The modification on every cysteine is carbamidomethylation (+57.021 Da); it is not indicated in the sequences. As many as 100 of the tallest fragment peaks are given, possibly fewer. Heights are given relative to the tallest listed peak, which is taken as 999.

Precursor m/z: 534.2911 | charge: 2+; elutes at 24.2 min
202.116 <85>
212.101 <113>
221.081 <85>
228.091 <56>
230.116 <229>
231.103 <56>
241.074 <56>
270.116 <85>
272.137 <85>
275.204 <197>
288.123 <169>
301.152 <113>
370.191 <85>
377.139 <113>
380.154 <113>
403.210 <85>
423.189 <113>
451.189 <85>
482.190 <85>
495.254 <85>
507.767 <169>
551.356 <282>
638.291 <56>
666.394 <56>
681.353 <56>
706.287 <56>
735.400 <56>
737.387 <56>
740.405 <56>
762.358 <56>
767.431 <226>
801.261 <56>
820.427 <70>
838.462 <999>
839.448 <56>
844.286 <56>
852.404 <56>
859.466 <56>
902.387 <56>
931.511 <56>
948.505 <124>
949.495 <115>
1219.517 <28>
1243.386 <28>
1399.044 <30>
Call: TQATDYIKK (near certain)
Backbone bonds with an ion: 5 of 8 | Observed mass: 1066.568 Da | Order not fixed by the main ion series: T1-Q2, Y6-I7
Matched peaks:
838.462: y(7)
551.356: y(4)
230.116: b(2)
767.431: y(6)
275.204: y(2)
948.505: y(8)-18
949.495: y(8)-17
212.101: b(2)-18
301.152: b(3)
202.116: a(2)
666.394: y(5)

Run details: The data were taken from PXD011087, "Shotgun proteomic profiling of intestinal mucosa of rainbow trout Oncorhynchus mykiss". Species sampled: Oncorhynchus mykiss. Conditions of this sample: material: posterior intestinal mucosa; treatment: Yersinia ruckeri biotype 2 (A7959-11) bath exposure; time: 3 days post exposure; extract: FASP tryptic digest. Protease used: trypsin. Instrument = TripleTOF 5600.